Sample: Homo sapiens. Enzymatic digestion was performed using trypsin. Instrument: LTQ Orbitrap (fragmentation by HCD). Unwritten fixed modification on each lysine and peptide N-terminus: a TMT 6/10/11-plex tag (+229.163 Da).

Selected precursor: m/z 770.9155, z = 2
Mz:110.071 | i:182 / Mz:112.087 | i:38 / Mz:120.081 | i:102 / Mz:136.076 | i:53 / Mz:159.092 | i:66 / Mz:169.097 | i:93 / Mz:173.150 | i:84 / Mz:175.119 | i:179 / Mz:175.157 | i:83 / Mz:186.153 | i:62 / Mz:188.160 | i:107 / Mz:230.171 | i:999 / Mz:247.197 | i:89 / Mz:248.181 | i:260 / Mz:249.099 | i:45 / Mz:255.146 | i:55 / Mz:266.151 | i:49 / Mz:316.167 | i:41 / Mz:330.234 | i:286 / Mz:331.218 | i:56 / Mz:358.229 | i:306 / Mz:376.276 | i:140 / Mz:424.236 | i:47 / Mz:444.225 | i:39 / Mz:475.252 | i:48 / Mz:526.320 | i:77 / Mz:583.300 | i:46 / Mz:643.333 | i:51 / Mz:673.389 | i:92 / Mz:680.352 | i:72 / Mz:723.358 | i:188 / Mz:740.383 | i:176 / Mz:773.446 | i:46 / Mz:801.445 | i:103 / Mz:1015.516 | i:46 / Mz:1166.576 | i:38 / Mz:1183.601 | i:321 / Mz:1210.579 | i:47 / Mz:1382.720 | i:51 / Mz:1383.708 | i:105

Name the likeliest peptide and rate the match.
QPAFQPPAWNR (high)

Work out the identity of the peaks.
tag ion = 230.171 | y10 = 1183.601 | b1 = 358.229 | a1 = 330.234 | y6-NH3 = 723.358 | y1 = 175.119 | y6 = 740.383 | b5 = 801.445 | immonium F = 120.081 | PA internal = 169.097 | b4 = 673.389 | b3 = 526.320 | immonium W = 159.092 | y5 = 643.333 | PPA internal = 266.151 | y8 = 1015.516 | PAF internal = 316.167 | PAFQ internal = 444.225 | y10-NH3 = 1166.576 | immonium R-NH3 = 112.087

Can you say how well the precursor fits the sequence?
With a calculated m/z of 770.9147, the error comes to +1.0 ppm.

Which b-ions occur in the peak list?
b1, b3, b4 and b5.

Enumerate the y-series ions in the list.
y1, y5, y6, y8 and y10.

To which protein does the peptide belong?
Bridge-like lipid transfer protein family member 3A (BLTP3A, Q6BDS2), residues 450 to 460.